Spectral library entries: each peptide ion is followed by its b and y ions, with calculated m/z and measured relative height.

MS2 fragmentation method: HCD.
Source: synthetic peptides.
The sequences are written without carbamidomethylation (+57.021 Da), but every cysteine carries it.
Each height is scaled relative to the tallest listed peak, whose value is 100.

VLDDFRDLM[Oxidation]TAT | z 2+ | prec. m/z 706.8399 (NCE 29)
120.066:20 "y1"
191.103:23 "y2"
213.160:100 "b2"
292.150:8 "y3"
328.187:22 "b3"
439.186:5 "y4"
443.214:7 "b4"
487.751:8 "b8++"
552.270:9 "y5"
561.268:47 "b9++"
590.282:4 "b5"
611.792:27 "b10++"
647.311:11 "b11++"
746.383:10 "b6"
823.398:10 "y7"
861.410:27 "b7"
970.466:21 "y8"
974.494:40 "b8"
1085.493:15 "y9"
1121.530:70 "b9"
1200.520:74 "y10"
1222.577:20 "b10"
1293.614:9 "b11"
1313.604:9 "y11"

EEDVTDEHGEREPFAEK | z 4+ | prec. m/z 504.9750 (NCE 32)
147.113:20 "y1"
259.092:3 "b2"
276.155:4 "y2"
347.193:4 "y3"
400.532:6 "y10+++"
438.732:2 "y7++"
443.546:11 "y11+++"
481.888:24 "y12+++"
494.261:2 "y4"
503.254:2 "y8++"
515.571:100 "y13+++"
531.764:19 "y9++"
548.594:11 "y14+++"
586.936:10 "y15+++"
591.314:8 "y5"
600.294:27 "y10++"
649.268:4 "b11++"
664.815:28 "y11++"
722.329:31 "y12++"
762.316:2 "b13++"
772.852:68 "y13++"
822.387:2 "y14++"
876.457:2 "y7"
1062.521:3 "y9"

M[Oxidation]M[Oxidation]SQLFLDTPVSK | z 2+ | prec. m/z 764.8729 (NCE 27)
147.113:8 "y1"
234.145:34 "y2"
295.078:74 "b2"
333.213:4 "y3"
382.110:14 "b3"
430.266:86 "y4"
510.169:29 "b4"
531.314:49 "y5"
623.253:36 "b5"
646.341:49 "y6"
759.425:68 "y7"
770.321:17 "b6"
883.405:11 "b7"
906.493:100 "y8"
998.432:12 "b8"
1019.577:55 "y9"
1099.480:13 "b9"
1147.636:24 "y10"
1234.668:67 "y11"
1295.601:4 "b11"
1381.703:4 "y12"

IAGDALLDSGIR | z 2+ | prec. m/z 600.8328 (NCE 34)
175.119:13 "y1"
185.128:32 "b2"
242.150:6 "b3"
288.203:2 "y2"
345.224:4 "y3"
357.177:12 "b4"
428.214:13 "b5"
432.257:53 "y4"
541.298:4 "b6"
547.283:32 "y5"
660.367:56 "y6"
773.452:39 "y7"
844.489:40 "y8"
959.516:12 "y9"
1016.537:100 "y10"
1087.574:64 "y11"

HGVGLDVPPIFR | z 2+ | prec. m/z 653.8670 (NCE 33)
175.119:22 "y1"
195.088:100 "b2"
294.156:41 "b3"
322.187:5 "y2"
339.682:1 "b7++"
351.178:13 "b4"
388.208:3 "b8++"
435.271:1 "y3"
464.262:13 "b5"
532.324:10 "y4"
579.289:28 "b6"
629.377:82 "y5"
678.357:21 "b7"
728.445:92 "y6"
775.410:1 "b8"
843.472:38 "y7"
956.556:12 "y8"
985.547:3 "b10"
1013.578:90 "y9"
1112.646:57 "y10"
1132.615:2 "b11"
1169.668:93 "y11"

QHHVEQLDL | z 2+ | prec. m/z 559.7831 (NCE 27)
132.102:30 "y1"
247.129:81 "y2"
266.125:6 "b2"
316.151:6 "b5++"
360.213:12 "y3"
380.180:58 "b6++"
403.184:12 "b3"
427.224:14 "y7++"
436.722:38 "b7++"
488.271:6 "y4"
494.236:100 "b8++"
502.252:12 "b4"
631.295:20 "b5"
759.353:51 "b6"
853.441:3 "y7"
872.437:40 "b7"
987.464:22 "b8"

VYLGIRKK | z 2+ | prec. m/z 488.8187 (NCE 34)
147.113:7 "y1"
263.139:30 "b2"
275.208:3 "y2"
301.211:2 "y5++"
357.753:16 "y6++"
431.309:3 "y3"
439.285:18 "y7++"
544.393:4 "y4"
601.414:67 "y5"
702.430:1 "b6"
714.498:100 "y6"
830.525:3 "b7"
877.562:29 "y7"

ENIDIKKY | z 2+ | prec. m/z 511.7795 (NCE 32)
182.081:81 "y1"
244.093:81 "b2"
276.181:6 "y4++"
310.176:100 "y2"
333.695:7 "y5++"
357.177:3 "b3"
390.237:19 "y6++"
421.243:16 "b7++"
438.271:65 "y3"
447.258:18 "y7++"
472.204:11 "b4"
551.355:41 "y4"
666.382:92 "y5"
779.466:34 "y6"
841.478:16 "b7"
893.509:5 "y7"

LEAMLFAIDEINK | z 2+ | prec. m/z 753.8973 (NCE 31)
147.113:23 "y1"
243.134:81 "b2"
261.156:34 "y2"
314.171:100 "b3"
374.240:21 "y3"
445.212:19 "b4"
503.282:18 "y4"
618.309:39 "y5"
731.393:34 "y6"
802.430:60 "y7"
949.499:97 "y8"
1062.583:54 "y9"
1193.623:20 "y10"
1264.661:34 "y11"
1393.703:6 "y12"

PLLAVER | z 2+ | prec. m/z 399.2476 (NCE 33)
175.119:90 "y1"
211.144:40 "b2"
304.162:5 "y2"
324.228:5 "b3"
403.230:10 "y3"
474.267:46 "y4"
587.351:100 "y5"
700.435:58 "y6"

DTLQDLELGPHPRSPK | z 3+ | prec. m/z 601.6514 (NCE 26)
217.082:22 "b2"
330.166:3 "b3"
438.246:6 "y8++"
458.225:2 "b4"
494.788:8 "y9++"
559.309:13 "y10++"
584.352:5 "y5"
615.851:20 "y11++"
673.365:87 "y12++"
737.394:100 "y13++"
793.936:56 "y14++"
844.460:2 "y15++"
875.485:2 "y8"

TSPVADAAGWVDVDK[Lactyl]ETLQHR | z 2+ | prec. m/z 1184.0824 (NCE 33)
175.119:37 "y1"
189.087:6 "b2"
286.140:16 "b3"
312.178:29 "y2"
385.208:15 "b4"
440.236:29 "y3"
456.245:7 "b5"
553.320:20 "y4"
571.272:5 "b6"
642.309:8 "b7"
654.368:39 "y5"
713.346:4 "b8"
770.368:9 "b9"
783.411:25 "y6"
863.431:3 "y14++"
956.447:6 "b10"
956.463:6 "y16++"
983.527:100 "y7"
991.982:4 "y17++"
1090.043:6 "y19++"
1098.554:59 "y8"
1197.622:63 "y9"
1312.649:100 "y10"
1411.718:85 "y11"
1597.797:32 "y12"
1654.818:89 "y13"
1725.855:53 "y14"
1796.893:23 "y15"
1911.920:18 "y16"
1982.957:15 "y17"

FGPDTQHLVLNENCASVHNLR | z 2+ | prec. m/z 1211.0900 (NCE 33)
175.119:27 "y1"
402.246:13 "y3"
539.305:43 "y4"
638.373:16 "y5"
657.304:12 "y11++"
725.405:17 "y6"
783.342:36 "b7"
796.442:9 "y7"
888.452:12 "y15++"
896.426:61 "b8"
995.495:32 "b9"
1003.005:11 "y17++"
1070.516:29 "y9"
1108.579:13 "b10"
1199.559:21 "y10"
1313.602:71 "y11"
1426.686:100 "y12"
1525.754:90 "y13"
1638.838:50 "y14"
1775.897:19 "y15"

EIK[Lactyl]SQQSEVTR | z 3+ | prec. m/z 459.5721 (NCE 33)
175.119:52 "y1"
243.134:28 "b2"
276.167:30 "y2"
375.235:65 "y3"
443.250:22 "b3"
504.278:67 "y4"
591.310:100 "y5"
719.368:17 "y6"